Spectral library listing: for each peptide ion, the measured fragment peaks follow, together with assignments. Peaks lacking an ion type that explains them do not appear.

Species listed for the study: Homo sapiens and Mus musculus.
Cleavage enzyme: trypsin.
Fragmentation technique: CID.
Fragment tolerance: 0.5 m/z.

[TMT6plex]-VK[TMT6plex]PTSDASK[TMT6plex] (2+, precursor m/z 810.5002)
301.31 5 a1
329.32 8 b1
376.20 17 y1
463.29 7 y2
534.23 100 y3
535.18 16 y3 M+1
544.01 11 b6 2+
646.23 22 y8 2+
658.43 10 a2
686.43 56 b2
687.61 6 b2 M+1
801.37 10 p-H2O 2+
934.41 74 y7
935.43 24 y7 M+1
1086.55 91 b6
1087.60 39 b6 M+1
Match confidence: firm, 99%

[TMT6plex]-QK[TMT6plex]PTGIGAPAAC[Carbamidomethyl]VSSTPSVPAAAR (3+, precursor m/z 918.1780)
485.27 47 y5
486.42 17 y5 M+1
542.33 12 b6 2+
606.59 86 b8 2+
690.60 36 b10 2+
726.36 53 b11 2+
768.43 92 y8
771.84 14 y16 2+
806.31 99 b12 2+
855.95 100 b13 2+
869.47 24 y9
870.38 9 y9 M+1
890.22 8 b14-H2O 2+
899.50 80 b14 2+
933.69 21 b15-H2O 2+
942.51 19 b15 2+
956.56 38 y10
957.50 12 y10 M+1
971.38 12 y21 2+
984.20 75 b16-H2O 2+
1043.45 67 y11
1044.44 43 y11 M+1
1125.78 17 b19-H2O 2+
1134.83 46 b19 2+
1142.60 25 y12
1143.51 20 y12 M+1
Match confidence: firm, 99%

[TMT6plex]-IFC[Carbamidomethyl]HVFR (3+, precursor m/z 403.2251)
279.70 35 y4 2+
322.15 71 y2
343.29 12 b1
359.52 10 y5 2+
385.42 22 b4-H2O 2+
394.19 95 b4 2+
397.24 27 p-H2O 3+
421.20 100 y3
422.31 13 y3 M+1
443.67 25 b5 2+
490.27 42 b2
491.32 6 b2 M+1
517.20 6 b6 2+
558.25 37 y4
559.29 18 y4 M+1
622.34 4 a3
650.30 58 b3
787.31 6 b4
Match confidence: firm, 99%